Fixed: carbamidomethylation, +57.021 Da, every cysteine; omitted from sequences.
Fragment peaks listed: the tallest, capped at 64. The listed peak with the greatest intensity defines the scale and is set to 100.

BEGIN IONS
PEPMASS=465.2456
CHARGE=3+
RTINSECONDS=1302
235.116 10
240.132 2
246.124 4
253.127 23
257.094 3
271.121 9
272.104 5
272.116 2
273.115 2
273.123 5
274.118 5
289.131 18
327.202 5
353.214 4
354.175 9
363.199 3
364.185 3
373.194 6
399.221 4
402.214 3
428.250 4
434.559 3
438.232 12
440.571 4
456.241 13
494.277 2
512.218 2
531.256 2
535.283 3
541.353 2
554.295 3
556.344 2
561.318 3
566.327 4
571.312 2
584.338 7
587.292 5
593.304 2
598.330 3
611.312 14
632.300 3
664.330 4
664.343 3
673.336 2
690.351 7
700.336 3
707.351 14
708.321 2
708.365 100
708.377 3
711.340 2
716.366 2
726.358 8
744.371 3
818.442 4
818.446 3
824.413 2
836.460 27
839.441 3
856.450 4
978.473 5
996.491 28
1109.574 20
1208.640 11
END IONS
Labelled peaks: 253.127 y(2), 354.175 y(3), 554.295 y(5), 611.312 y(6), 708.365 y(7), 836.460 y(8), 996.491 y(9), 1109.574 y(10), 1208.640 y(11), 235.116 y(2)-H2O, 593.304 y(6)-H2O, 690.351 y(7)-H2O, 818.446 y(8)-H2O, 978.473 y(9)-H2O, 289.131 internal CK, 399.221 internal SITP, 402.214 internal LCK, 456.241 internal PGSIT
Suggested sequence: GQVLCKPGSITPH
Confidence: secure, 99%
PTMs: only the fixed ones
Formula: C60H100N18O18S
Share of listed intensity explained: 63%
Backbone bonds with an ion: 9 of 12
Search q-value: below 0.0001
Protein match: Elongation factor Tu (tufA, Q99QM0)
Residues: 292-304
Taxon: Caulobacter vibrioides
Observed mass: 1392.715 Da
Peptide ends: one end was not made by the enzyme
Order not fixed by the main ion series: G1-Q2, S9-I10, P12-H13

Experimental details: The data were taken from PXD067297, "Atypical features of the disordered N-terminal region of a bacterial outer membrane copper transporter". Sample origin: Caulobacter vibrioides NA1000. Conditions of this sample: strain: NA1000; medium: PYE. Digested with trypsin. Tandem mass spectra were obtained on timsTOF Pro.